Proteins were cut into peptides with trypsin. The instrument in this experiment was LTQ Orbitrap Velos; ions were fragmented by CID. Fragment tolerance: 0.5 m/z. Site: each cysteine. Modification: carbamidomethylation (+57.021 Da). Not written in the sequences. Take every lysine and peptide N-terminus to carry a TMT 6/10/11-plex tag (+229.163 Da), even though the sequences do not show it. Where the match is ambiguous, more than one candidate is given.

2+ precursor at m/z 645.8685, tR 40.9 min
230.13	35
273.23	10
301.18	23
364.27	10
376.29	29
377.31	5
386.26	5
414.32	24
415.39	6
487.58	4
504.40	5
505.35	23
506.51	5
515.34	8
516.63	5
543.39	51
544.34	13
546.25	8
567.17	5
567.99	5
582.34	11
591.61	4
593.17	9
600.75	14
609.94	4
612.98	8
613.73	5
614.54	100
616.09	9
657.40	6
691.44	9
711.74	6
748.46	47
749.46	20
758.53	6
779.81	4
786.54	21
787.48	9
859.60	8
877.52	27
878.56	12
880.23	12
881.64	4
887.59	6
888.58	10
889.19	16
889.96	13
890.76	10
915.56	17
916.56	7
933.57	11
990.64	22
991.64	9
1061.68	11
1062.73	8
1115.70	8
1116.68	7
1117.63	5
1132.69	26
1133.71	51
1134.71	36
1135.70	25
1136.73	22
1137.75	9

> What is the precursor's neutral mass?
It comes to 1289.722 Da, via (m/z − 1.00728) × 2.

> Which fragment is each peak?
376.29 y1 +K, 505.35 y2 +E, 691.44 y4 +GE, 748.46 y5 +G, 877.52 y6 +E, 990.64 y7 +L, 301.18 b1 +A, 414.32 b2 +L, 543.39 b3 +E, 657.40 b5 +GG, 786.54 b6 +E, 915.56 b7 +E, 859.60 y6-H2O, 582.34 b4-H2O, 273.23 a1, 386.26 a2, 515.34 a3, 758.53 a6, 887.59 a7, 377.31 y1 isotope, 415.39 b2 isotope, 506.51 y2 isotope, 544.34 b3 isotope, 749.46 y5 isotope, 787.48 b6 isotope, 878.56 y6 isotope, 916.56 b7 isotope, 991.64 y7 isotope

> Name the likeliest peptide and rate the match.
ALEGGEEK (confident, 99%)

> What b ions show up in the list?
b1, b2, b3, b5, b6 and b7.

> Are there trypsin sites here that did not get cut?
None were missed.